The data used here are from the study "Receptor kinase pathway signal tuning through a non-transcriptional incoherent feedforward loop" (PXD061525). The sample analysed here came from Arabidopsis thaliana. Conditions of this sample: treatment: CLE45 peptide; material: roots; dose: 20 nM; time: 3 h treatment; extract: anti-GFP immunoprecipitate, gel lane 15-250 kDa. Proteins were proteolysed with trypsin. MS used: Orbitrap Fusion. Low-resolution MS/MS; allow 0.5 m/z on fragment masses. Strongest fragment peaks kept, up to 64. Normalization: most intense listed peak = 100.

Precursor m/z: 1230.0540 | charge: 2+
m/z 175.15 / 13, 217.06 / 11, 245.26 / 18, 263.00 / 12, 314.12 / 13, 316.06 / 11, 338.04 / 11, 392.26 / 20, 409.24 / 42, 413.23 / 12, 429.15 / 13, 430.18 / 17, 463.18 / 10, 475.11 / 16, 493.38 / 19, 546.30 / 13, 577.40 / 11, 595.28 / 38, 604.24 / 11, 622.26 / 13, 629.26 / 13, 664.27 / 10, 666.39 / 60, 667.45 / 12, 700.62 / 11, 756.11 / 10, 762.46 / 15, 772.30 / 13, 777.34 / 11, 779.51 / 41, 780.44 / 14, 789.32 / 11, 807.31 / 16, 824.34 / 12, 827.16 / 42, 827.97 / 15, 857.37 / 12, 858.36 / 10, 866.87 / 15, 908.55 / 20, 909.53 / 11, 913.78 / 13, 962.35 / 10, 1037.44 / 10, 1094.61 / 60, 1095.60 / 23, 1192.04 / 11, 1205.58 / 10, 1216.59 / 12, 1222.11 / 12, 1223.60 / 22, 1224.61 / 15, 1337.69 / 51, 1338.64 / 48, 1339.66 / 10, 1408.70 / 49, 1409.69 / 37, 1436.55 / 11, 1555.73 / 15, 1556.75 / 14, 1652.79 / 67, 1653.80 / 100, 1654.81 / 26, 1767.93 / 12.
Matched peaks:
175.15	y1
409.24	y3
595.28	y5
666.39	y6
779.51	y7
908.55	y8
1037.44	y9
1094.61	y10
1223.60	y11
1337.69	y12
1408.70	y13
1555.73	y14
1652.79	y15
827.16	y15++
622.26	b5
807.31	b7
392.26	y3-NH3
577.40	y5-H2O
762.46	y7-NH3
1205.58	y11-H2O
475.11	b4-H2O
604.24	b5-H2O
789.32	b7-H2O
667.45	y6 13C
780.44	y7 13C
909.53	y8 13C
1095.60	y10 13C
1224.61	y11 13C
1338.64	y12 13C
1409.69	y13 13C
1556.75	y14 13C
Proposed peptide: ETFDEANPFANEGEEIASVAYR
Confidence: almost certain
Elemental formula: C107H155N27O40 | Calculated monoisotopic mass: 2458.0925 Da | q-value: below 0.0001 | Neutral mass: 2458.093 Da | Stretches of unproven order: E1-E5, A6-N7, S18-V19, A20-Y21